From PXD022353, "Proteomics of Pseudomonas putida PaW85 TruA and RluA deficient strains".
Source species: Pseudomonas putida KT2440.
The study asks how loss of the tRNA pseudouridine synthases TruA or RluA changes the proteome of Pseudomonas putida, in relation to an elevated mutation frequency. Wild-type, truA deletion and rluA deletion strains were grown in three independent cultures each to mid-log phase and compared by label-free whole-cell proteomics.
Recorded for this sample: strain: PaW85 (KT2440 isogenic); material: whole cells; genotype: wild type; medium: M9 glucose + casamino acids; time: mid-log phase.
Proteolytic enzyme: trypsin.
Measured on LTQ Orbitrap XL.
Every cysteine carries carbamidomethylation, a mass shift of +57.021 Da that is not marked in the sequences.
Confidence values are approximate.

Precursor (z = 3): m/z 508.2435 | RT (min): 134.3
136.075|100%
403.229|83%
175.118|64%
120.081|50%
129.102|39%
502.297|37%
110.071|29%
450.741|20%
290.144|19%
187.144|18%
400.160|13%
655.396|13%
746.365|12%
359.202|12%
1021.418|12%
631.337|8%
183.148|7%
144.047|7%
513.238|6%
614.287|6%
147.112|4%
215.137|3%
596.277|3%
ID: FDHLTYDEVLDR (confident)
PTMs: none; Chemical formula: C68H99N17O23; Explained intensity: 82%; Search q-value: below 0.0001; From protein: Uridylate kinase (pyrH, Q88MH8); Taxon: Pseudomonas putida; Measured neutral mass: 1521.709 Da
Labelled peaks:
m/z 175.118: y(1) +R
m/z 290.144: y(2) +D
m/z 403.229: y(3) +L
m/z 502.297: y(4) +V
m/z 631.337: y(5) +E
m/z 746.365: y(6) +D
m/z 400.160: b(3) +FDH
m/z 513.238: b(4) +L
m/z 614.287: b(5) +T
m/z 1021.418: b(8) +YDE
m/z 596.277: b(5)-H2O
m/z 187.144: int(LT-CO)
m/z 215.137: int(LT)
m/z 110.071: imm(H)
m/z 120.081: imm(F)
m/z 136.075: imm(Y)